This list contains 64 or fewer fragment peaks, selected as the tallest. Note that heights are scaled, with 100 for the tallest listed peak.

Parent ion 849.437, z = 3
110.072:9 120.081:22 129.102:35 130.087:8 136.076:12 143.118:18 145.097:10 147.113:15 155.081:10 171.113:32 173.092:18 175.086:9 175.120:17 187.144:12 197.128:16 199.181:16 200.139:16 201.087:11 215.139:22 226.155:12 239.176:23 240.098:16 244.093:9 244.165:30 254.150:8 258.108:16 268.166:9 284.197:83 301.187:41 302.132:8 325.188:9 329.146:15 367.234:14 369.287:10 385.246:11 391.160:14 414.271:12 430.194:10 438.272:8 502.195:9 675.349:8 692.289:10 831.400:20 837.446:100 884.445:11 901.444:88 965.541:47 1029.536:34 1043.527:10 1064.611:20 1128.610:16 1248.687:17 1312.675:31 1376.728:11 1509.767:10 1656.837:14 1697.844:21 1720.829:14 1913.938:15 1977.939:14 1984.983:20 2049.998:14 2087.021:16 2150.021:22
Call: LGILTAEQFDQW[Oxidation]VKPENM[Oxidation]LGPK
Confidence in the match: 0.70
Ions assigned:
110.072 9 ?
120.081 22 Imm-F
129.102 35 y1-H2O
130.087 8 y1-NH3
136.076 12 ?
143.118 18 a2
145.097 10 ?
147.113 15 y1
155.081 10 ?
171.113 32 b2
173.092 18 ?
175.086 9 ?
175.120 17 ?
187.144 12 ?
197.128 16 ?
199.181 16 ?
200.139 16 ?
201.087 11 ?
215.139 22 ?
226.155 12 y2-H2O
239.176 23 ?
240.098 16 ?
244.093 9 ?
244.165 30 y2
254.150 8 ?
258.108 16 ?
268.166 9 internal LGP
284.197 83 b3
301.187 41 y3
302.132 8 internal TAE
325.188 9 ?
329.146 15 internal AEQ
367.234 14 ?
369.287 10 ?
385.246 11 internal GILT
391.160 14 internal QFD
414.271 12 y4
430.194 10 internal TAEQ
438.272 8 ?
502.195 9 ?
675.349 8 y6
692.289 10 ?
831.400 20 ?
837.446 100 y8-CH4SO
884.445 11 ?
901.444 88 y8
965.541 47 y9-CH4SO
1029.536 34 y9
1043.527 10 ?
1064.611 20 y10-CH4SO
1128.610 16 y10
1248.687 17 ?
1312.675 31 y11-H2O
1376.728 11 ?
1509.767 10 y13-CH4SO
1656.837 14 y14-CH4SO
1697.844 21 ?
1720.829 14 y14
1913.938 15 y16-CH4SO
1977.939 14 y16
1984.983 20 y17-CH4SO
2049.998 14 ?
2087.021 16 ?
2150.021 22 y18

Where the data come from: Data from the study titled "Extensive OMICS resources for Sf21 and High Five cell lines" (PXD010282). Organisms in this study: Spodoptera frugiperda and Trichoplusia ni. Experimental condition: strain: Sf21; material: cells; extract: tryptic peptides, high pH reversed-phase prefractionated; method: MaxQuant Andromeda peak list, HCD FTMS. The protease here was trypsin. Charge deconvolution was applied to those fragments whose charge was readable.